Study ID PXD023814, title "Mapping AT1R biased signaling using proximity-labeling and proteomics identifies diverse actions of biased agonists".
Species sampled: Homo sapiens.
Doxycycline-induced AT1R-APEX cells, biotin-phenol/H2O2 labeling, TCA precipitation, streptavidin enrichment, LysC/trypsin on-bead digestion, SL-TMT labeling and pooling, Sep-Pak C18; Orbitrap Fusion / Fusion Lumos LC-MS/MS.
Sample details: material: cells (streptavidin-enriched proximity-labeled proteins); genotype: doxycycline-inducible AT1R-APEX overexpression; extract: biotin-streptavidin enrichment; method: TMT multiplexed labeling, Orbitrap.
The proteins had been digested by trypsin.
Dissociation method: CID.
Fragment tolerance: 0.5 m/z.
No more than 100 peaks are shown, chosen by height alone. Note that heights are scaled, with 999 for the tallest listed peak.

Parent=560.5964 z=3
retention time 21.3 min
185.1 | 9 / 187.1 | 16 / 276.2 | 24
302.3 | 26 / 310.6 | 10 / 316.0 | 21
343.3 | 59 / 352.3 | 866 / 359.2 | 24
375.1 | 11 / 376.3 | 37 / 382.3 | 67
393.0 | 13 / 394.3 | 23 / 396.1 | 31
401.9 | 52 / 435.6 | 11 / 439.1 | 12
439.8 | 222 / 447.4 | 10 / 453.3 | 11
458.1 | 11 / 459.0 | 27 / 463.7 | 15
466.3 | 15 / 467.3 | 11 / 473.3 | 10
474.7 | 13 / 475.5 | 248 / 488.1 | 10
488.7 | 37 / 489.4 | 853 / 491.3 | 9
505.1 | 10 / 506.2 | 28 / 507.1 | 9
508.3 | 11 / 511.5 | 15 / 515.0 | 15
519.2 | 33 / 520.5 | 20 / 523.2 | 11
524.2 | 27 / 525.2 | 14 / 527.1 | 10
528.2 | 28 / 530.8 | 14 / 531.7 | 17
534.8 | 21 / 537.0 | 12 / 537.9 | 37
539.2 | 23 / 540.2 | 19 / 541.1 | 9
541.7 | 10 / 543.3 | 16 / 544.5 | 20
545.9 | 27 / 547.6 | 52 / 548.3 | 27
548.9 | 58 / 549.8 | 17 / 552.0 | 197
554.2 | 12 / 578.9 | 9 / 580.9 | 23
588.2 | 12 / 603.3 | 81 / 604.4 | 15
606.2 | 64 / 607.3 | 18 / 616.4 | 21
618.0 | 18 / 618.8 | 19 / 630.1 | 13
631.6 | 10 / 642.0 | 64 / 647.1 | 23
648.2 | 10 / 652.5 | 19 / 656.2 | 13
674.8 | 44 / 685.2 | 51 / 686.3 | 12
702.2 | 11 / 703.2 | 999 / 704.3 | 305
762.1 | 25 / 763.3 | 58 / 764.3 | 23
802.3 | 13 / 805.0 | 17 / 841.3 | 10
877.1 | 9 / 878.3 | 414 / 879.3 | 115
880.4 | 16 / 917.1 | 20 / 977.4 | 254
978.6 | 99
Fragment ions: y3+ +SPR = 359.2, y4+ +C(cam) = 519.2, y5+ +S = 606.2, y6+ +P = 703.2, y6++ = 352.3, y9++ +C(cam)DV = 539.2, b3+ +(tmt)-MEL = 603.3, b4+ +C(cam) = 763.3, b5+ +D = 878.3, b5++ = 439.8, b6+ +V = 977.4, b6++ = 489.4, b7++ +P = 537.9, y6-H2O+ = 685.2, b3+ 13C = 604.4, y5+ 13C = 607.3, y6-H2O+ 13C = 686.3, y6+ 13C = 704.3, b4+ 13C = 764.3, b5+ 13C = 879.3, b6+ 13C = 978.6
Candidates:
#1 (tmt)-MELC(cam)DVPSC(cam)SPR: 99%
Mods: a TMT 6/10/11-plex tag on the N-terminus, carbamidomethylation on C4 and carbamidomethylation on C9 | Chemical formula: C65[13C]4H115N18[15N]O23S3 | Theoretical neutral mass: 1678.7680 Da | Error: -0.4 ppm | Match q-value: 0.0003 | Protein: Tyrosine-protein kinase transmembrane receptor ROR2 (ROR2, Q01974) | Protein positions: 386-397